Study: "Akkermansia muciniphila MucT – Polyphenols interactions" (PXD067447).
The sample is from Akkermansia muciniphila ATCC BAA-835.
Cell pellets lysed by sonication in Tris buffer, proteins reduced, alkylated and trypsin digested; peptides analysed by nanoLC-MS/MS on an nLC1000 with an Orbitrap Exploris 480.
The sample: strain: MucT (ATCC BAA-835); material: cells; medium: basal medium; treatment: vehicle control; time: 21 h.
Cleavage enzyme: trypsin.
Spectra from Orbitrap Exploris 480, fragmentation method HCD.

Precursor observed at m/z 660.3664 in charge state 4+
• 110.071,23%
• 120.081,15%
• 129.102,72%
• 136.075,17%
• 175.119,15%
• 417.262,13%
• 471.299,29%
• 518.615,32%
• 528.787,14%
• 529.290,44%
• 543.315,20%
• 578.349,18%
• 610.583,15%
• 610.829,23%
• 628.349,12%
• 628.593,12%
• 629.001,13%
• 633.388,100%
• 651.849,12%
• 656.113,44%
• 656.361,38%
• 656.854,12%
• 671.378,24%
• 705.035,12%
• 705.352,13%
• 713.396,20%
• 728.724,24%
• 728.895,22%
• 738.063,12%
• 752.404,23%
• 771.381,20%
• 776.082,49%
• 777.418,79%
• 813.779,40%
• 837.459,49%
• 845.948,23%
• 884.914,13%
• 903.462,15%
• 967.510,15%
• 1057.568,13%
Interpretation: KAIAAHLKDHPDADVDELIRAALR - almost certain
Molecular formula: C115H192N36O35 | Calculated mass: 2637.4351 Da | Error: +0.5 ppm | Bond coverage: 14 of 23 | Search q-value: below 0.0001
Marked peaks:
Imm-H: 110.07
y1: 175.12
y8++: 471.30
y14+++: 518.62
b10++: 543.32
y10++: 578.35
y22++++: 610.58
y22++++ isotope: 610.83
precursor-NH3++++: 656.11
precursor-NH3++++ isotope: 656.36
y12++: 671.38
y19+++: 728.72
y13++: 728.90
y20+++: 752.40
y21+++: 776.08
y14++: 777.42
y22+++: 813.78
y23+++: 837.46
y15++: 845.95
y16++: 903.46
y17++: 967.51